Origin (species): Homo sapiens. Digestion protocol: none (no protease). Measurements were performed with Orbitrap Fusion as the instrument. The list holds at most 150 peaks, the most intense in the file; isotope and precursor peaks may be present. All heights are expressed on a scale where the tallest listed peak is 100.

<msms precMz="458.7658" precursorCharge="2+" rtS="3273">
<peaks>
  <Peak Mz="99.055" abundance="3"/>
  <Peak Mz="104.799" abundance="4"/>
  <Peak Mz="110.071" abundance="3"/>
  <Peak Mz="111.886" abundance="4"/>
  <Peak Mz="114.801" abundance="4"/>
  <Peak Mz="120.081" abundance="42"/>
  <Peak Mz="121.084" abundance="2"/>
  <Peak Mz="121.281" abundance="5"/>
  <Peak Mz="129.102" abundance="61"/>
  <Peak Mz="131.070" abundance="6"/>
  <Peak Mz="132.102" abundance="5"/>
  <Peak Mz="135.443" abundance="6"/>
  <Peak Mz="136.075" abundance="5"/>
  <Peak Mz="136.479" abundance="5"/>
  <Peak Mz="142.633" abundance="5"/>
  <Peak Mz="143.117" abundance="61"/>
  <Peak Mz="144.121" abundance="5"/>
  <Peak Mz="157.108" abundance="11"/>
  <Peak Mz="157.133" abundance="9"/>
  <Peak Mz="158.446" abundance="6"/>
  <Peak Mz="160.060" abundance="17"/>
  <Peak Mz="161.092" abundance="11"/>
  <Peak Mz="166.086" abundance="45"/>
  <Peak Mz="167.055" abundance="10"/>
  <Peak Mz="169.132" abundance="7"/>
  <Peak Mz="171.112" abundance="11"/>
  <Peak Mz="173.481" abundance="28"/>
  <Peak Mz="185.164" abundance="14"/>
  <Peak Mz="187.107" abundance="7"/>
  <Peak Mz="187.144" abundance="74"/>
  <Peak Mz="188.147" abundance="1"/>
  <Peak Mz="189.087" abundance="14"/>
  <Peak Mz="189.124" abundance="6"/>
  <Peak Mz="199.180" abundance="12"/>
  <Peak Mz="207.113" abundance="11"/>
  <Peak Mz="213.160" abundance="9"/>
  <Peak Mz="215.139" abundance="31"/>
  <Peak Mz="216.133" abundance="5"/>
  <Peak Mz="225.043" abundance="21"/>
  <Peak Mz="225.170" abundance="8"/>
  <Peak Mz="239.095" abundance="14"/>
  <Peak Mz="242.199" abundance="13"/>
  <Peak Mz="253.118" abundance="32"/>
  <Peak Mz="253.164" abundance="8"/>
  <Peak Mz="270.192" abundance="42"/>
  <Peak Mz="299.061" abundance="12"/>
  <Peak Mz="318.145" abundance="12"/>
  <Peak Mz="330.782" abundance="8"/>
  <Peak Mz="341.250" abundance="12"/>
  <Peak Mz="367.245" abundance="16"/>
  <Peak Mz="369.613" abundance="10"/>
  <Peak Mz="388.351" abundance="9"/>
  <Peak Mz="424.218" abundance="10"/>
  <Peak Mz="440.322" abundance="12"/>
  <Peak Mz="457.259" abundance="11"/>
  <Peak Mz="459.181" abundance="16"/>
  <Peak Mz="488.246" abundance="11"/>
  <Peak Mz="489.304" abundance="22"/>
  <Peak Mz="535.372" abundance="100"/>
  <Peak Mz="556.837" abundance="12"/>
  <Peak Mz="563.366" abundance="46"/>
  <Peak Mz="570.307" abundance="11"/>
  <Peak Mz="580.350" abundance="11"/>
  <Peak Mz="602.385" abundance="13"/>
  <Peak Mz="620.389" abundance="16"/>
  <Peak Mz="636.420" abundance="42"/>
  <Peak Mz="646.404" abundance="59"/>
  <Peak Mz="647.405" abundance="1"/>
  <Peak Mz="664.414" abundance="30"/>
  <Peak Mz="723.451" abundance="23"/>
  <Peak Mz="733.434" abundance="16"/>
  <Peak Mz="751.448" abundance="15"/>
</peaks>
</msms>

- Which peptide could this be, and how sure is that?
  RLPPVTSF
Posterior probability: 0.98

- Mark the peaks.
  imm F (120.08), imm F 13C (121.08), y1+ (166.09), a2+ (242.20), y2+ (253.12), b2-NH3+ (253.16), b2+ (270.19), b3+ (367.25), a5+ (535.37), b5+ (563.37), a6+ (636.42), b6-H2O+ (646.40), b6-H2O+ 13C (647.41), b6+ (664.41), a7+ (723.45), b7-H2O+ (733.43), b7+ (751.45)

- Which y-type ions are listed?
  y1 and y2.

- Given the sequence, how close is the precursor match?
  The calculated value is m/z 458.7662, and the resulting error is -0.8 ppm.